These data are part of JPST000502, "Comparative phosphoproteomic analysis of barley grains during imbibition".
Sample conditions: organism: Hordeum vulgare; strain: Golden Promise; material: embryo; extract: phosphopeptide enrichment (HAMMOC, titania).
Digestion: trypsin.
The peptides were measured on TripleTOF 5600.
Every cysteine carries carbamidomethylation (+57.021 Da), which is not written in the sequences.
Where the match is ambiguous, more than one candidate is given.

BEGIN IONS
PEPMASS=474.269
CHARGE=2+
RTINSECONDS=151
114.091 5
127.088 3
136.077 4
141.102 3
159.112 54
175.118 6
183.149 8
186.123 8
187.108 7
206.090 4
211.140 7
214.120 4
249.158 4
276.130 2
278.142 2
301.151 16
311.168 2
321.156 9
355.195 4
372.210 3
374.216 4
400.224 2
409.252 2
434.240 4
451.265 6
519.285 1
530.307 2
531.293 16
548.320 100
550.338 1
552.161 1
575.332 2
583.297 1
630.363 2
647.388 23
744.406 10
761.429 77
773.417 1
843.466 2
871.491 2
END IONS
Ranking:
- SVNVPLYR	99%
Modified residues: none; Formula: C43H70N12O12; Theoretical neutral mass: 946.5236 Da; Share of listed intensity explained: 86%; Bond coverage: 5 of 7
Matched peaks:
136.077	imm(Y)
159.112	a2
175.118	y1
186.123	int VN-CO
187.108	b2
214.120	int VN
301.151	b3
321.156	y2-NH3
400.224	b4
434.240	y3-NH3
451.265	y3
530.307	y4-H2O
531.293	y4-NH3
548.320	y4
630.363	y5-NH3
647.388	y5
744.406	y6-NH3
761.429	y6
773.417	b7
843.466	y7-NH3